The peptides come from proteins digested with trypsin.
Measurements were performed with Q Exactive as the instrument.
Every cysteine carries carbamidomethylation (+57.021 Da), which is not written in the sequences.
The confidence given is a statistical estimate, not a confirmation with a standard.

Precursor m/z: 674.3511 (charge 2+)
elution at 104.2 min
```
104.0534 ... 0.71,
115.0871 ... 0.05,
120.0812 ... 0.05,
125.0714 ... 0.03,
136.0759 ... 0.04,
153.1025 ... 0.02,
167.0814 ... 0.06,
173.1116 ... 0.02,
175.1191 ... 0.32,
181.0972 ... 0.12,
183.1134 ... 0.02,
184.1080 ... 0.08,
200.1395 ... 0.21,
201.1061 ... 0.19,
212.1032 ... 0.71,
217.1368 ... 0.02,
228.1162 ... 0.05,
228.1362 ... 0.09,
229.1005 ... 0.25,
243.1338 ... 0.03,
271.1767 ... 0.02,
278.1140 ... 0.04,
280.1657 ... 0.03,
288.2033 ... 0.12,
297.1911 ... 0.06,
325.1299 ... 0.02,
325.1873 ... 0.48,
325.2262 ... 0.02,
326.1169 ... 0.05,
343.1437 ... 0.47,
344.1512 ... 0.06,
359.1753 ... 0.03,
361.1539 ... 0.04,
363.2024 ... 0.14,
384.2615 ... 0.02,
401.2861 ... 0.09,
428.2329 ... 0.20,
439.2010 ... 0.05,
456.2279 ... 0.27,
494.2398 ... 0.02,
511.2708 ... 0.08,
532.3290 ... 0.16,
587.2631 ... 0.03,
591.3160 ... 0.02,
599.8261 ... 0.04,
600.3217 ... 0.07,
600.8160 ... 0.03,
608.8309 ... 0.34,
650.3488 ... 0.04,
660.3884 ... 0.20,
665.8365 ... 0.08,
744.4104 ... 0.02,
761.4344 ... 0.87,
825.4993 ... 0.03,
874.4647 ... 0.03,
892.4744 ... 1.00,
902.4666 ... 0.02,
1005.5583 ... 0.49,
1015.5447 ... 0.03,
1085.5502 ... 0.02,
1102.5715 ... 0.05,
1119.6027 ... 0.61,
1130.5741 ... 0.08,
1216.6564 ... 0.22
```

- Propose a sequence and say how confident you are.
  MPNLMTQMLLR
Probability: 0.99
Close rivals: none

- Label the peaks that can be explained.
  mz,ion
104.0534,imm M
175.1191,y1
184.1080,PN-CO internal
200.1395,NL-CO internal
201.1061,a2
212.1032,PN internal
228.1362,NL internal
229.1005,b2
271.1767,y2-NH3
288.2033,y2
325.1299,b3-H2O
325.1873,PNL internal
326.1169,b3-NH3
343.1437,b3
359.1753,NLM internal
361.1539,MTQ internal
384.2615,y3-NH3
401.2861,y3
428.2329,a4
439.2010,b4-NH3
456.2279,b4
532.3290,y4
587.2631,b5
599.8261,y10-H2O++
600.3217,y10-NH3++
608.8309,y10++
660.3884,y5
665.8365,parent-NH3++
744.4104,y6-NH3
761.4344,y6
874.4647,y7-H2O
892.4744,y7
1005.5583,y8
1102.5715,y9-NH3
1119.6027,y9
1216.6564,y10